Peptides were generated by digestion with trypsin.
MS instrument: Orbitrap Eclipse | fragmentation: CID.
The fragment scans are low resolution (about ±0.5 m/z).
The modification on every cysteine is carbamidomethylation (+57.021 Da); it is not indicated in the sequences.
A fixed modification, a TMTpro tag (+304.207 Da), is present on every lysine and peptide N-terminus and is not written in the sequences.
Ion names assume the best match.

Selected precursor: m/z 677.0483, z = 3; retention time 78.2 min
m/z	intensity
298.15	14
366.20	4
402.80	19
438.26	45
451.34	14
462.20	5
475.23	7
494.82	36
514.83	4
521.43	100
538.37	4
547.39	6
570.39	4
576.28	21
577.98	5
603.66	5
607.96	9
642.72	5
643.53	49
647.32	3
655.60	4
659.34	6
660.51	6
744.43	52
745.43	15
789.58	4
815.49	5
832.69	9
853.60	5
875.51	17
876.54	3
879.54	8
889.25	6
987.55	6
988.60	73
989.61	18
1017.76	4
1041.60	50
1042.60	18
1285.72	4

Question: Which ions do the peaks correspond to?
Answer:
mz,ion
366.20,y3
576.28,y5
647.32,y6
744.43,y7
815.49,y8
1041.60,y10
521.43,y10++
577.98,y11++
547.39,b2
402.80,b4++
875.51,b5
438.26,b5++
988.60,b6
494.82,b6++
607.96,b8++
1285.72,b9
643.53,b9++
832.69,b13++
889.25,b14++
789.58,y15-H2O++
745.43,y7 M+1
876.54,b5 M+1
989.61,b6 M+1
1042.60,y10 M+1

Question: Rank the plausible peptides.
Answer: ELQEALPEAPAPLLPH (very strong)

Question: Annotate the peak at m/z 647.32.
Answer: m/z 647.32: y6, the last 6 residues (APLLPH), charge 1+.

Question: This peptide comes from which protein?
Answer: Bcl-2-like protein 13 (BCL2L13, Q9BXK5), residues 333 to 348.

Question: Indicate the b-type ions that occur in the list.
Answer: b2, b4, b5, b6, b8, b9, b13 and b14.